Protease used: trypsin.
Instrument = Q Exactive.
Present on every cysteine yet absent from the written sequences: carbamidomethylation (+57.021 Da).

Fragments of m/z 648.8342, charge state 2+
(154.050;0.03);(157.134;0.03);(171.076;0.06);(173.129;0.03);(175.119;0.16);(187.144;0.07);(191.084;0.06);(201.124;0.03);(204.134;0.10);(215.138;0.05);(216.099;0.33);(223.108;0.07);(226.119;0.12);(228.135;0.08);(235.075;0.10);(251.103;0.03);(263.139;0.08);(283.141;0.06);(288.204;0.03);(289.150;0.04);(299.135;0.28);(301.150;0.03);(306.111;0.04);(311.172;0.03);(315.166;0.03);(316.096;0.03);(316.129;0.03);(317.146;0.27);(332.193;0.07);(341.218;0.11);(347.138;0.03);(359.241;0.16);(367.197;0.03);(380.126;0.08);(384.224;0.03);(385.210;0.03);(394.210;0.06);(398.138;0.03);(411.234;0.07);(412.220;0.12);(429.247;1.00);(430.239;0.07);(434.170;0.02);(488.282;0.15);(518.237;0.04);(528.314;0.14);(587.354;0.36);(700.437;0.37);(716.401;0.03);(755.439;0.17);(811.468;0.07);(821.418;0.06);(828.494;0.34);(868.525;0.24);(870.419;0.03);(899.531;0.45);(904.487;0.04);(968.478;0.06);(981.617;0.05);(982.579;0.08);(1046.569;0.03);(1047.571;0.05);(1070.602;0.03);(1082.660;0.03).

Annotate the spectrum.
y1 = 175.119, y2 = 288.204, y3 = 359.241, y4 = 488.282, y5 = 587.354, y6 = 700.437, y7 = 828.494, y8 = 899.531, y9 = 1046.569, b2 = 251.103, b3 = 398.138, y7-NH3 = 811.468, b3-H2O = 380.126, a2 = 223.108, int SM(ox)A = 306.111, int QIV = 341.218, int M(ox)AQ = 347.138, int SM(ox)AQ = 434.170

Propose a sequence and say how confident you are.
YSM(ox)AQIVEAIR [0.99]
Further peaks fit a co-eluting peptide: TNTILNIVPQGK, 2+, precursor 649.38. Ions: y2 = 204.134, b2 = 216.099, b3 = 317.146, y3 = 332.193, y4 = 429.247, y5 = 528.314, y7 = 755.439, y8 = 868.525, y9 = 981.617, y10 = 1082.660